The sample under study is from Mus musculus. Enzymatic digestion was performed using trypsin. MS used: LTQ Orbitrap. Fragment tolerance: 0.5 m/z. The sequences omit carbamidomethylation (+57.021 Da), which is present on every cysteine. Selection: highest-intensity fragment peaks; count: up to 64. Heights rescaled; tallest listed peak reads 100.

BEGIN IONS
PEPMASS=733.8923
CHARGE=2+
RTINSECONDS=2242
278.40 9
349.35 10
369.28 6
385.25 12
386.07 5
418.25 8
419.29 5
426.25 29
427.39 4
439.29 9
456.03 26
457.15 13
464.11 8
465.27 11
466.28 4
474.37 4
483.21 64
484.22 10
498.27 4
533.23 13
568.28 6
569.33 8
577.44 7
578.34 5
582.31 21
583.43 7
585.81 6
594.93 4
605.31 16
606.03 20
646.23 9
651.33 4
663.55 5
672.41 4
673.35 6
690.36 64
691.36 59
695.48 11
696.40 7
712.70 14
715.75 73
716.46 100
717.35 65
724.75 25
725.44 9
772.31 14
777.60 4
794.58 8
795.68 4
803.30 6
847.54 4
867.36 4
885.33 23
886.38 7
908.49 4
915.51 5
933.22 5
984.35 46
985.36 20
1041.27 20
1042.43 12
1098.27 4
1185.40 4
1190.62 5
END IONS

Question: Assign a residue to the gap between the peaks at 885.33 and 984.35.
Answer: Gap 99.02: valine (V), residue mass 99.07.

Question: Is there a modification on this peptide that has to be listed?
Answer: Yes, this peptide carries a heavy SILAC label on R14.

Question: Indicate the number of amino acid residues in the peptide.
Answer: 14 residues in total.

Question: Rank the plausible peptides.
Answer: SDIDEIVLVGGSTR(+6.02)
Match confidence: 0.99

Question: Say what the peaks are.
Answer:
- 369.28: y3+
- 426.25: y4+
- 483.21: y5+
- 582.31: y6+
- 695.48: y7+
- 794.58: y8+
- 690.36: y13++
- 673.35: b6+
- 772.31: b7+
- 885.33: b8+
- 984.35: b9+
- 1041.27: b10+
- 1185.40: b12+
- 465.27: y5-H2O+
- 867.36: b8-H2O+
- 724.75: precursor-H2O++
- 427.39: y4+ M+1
- 484.22: y5+ M+1
- 583.43: y6+ M+1
- 795.68: y8+ M+1
- 886.38: b8+ M+1
- 985.36: b9+ M+1
- 1042.43: b10+ M+1

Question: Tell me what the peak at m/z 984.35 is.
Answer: Identity of m/z 984.35: b9+ - the first 9 residues (SDIDEIVLV), charge 1+.

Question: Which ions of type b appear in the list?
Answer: b6, b7, b8, b9, b10 and b12.

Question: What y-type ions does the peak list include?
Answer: y3, y4, y5, y6, y7, y8 and y13.